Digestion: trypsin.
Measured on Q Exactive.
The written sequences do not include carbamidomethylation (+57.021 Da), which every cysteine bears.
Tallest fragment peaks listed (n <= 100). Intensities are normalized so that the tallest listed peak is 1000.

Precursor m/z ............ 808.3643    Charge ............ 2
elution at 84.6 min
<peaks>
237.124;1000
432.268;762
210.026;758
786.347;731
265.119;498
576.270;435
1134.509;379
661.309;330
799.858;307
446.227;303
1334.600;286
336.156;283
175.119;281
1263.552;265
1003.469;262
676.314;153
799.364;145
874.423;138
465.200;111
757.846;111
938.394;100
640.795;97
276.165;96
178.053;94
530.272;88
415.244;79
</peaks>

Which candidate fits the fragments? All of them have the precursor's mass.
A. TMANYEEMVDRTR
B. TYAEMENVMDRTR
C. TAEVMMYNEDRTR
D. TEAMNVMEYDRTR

Which one? B, TYAEMENVMDRTR. b and y ions matched in the spectrum: 4 for A, 12 for B, 4 for C and 4 for D.

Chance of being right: 99%
Fragment matches:
- a2, 237.124
- y3, 432.268
- b2, 265.119
- y9++, 576.270
- y9-NH3, 1134.509
- y5-NH3, 661.309
- p-NH3++, 799.858
- y7++, 446.227
- y11-NH3, 1334.600
- b3, 336.156
- y1, 175.119
- y10-NH3, 1263.552
- y8-NH3, 1003.469
- y11++, 676.314
- p-H2O++, 799.364
- y7-NH3, 874.423
- b4, 465.200
- y12++, 757.846
- b8, 938.394
- y10++, 640.795
- y2, 276.165
- y4-NH3, 530.272
- y3-NH3, 415.244